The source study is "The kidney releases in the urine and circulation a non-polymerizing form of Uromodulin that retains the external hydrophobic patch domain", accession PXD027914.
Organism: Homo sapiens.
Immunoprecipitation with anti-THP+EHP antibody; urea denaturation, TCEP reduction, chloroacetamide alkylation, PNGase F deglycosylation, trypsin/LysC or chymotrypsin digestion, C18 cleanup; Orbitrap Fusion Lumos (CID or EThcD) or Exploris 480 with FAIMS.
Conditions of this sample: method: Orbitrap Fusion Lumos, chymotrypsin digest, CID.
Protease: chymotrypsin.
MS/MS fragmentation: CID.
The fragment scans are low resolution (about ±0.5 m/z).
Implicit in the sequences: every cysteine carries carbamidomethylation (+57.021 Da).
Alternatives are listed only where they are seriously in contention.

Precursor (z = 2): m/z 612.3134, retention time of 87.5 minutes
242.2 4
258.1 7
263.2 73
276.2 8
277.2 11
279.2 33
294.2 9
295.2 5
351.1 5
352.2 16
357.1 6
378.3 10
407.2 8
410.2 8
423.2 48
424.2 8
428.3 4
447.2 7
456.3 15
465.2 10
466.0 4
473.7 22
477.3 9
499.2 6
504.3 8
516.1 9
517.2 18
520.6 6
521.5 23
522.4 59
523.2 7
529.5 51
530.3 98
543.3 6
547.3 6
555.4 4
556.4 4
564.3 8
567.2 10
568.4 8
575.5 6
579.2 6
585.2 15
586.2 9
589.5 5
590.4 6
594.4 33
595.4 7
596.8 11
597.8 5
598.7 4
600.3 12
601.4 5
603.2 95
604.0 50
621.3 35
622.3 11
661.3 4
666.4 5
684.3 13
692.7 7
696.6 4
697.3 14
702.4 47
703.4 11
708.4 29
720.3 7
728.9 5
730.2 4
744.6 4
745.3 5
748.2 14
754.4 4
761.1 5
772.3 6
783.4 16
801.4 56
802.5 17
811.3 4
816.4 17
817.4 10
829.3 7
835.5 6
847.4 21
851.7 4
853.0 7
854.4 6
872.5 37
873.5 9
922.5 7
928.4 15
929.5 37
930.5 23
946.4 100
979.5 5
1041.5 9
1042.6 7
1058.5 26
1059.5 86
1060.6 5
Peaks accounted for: y2 (295.2), y3 (352.2), y4 (423.2), y4 M+1 (424.2), b5 (504.3), y5 (522.4), y5 M+1 (523.2), b6-H2O (585.2), y6 (621.3), y6 M+1 (622.3), b7-H2O (684.3), b7 (702.4), b7 M+1 (703.4), y7 (720.3), b8-H2O (783.4), b8 (801.4), b8 M+1 (802.5), y8 (835.5), b9-H2O (854.4), b9 (872.5), b9 M+1 (873.5), y9 (922.5), b10 (929.5), b10 M+1 (930.5), b11 (1058.5)
Assignment: VTTSDVVVAGEF
Chance of being right: 99%
Formula: C54H86N12O20; Theoretical neutral mass: 1222.6081 Da; Error: +3.4 ppm; Bond coverage: 9 of 11